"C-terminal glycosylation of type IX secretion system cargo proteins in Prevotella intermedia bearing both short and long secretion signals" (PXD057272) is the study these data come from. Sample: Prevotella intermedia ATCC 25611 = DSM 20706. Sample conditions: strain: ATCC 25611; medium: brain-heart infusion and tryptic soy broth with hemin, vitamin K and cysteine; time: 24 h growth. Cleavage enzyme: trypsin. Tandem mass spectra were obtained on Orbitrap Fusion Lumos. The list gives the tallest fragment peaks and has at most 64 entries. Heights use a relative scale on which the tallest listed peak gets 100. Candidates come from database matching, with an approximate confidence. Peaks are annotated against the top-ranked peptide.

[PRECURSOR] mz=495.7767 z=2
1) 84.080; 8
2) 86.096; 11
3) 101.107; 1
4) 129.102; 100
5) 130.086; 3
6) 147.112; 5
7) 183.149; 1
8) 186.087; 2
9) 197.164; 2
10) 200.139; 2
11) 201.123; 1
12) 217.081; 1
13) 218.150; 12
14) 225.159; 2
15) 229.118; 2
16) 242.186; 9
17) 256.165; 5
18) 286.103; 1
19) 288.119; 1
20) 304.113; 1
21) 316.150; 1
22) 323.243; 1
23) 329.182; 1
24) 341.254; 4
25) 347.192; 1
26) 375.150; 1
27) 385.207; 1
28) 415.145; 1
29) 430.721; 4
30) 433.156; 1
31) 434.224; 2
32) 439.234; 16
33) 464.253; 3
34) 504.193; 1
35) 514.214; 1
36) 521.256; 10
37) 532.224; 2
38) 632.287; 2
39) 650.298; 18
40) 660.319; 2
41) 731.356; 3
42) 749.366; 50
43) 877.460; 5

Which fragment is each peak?
129.102 (y1-H2O) | 749.366 (y7) | 650.298 (y6) | 439.234 (y8++) | 218.150 (y2) | 86.096 (Imm-L/I) | 521.256 (y5) | 242.186 (b2) | 84.080 (Imm-K-NH3) | 877.460 (y8) | 147.112 (y1) | 430.721 (y8-NH3++) | 341.254 (b3) | 130.086 (y1-NH3) | 731.356 (y7-H2O) | 632.287 (y6-H2O) | 434.224 (y4) | 229.118 (internal VE) | 225.159 (b2-NH3) | 200.139 (y2-H2O) | 329.182 (y3-H2O) | 286.103 (internal ESS-H2O) | 347.192 (y3) | 304.113 (internal ESS) | 201.123 (y2-NH3) | 323.243 (b3-H2O) | 375.150 (internal SSEA) | 217.081 (internal ES) | 316.150 (internal VES) | 433.156 (internal ESSE) | 288.119 (internal SEA) | 101.107 (Imm-K)

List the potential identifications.
IKVESSEAK [very high]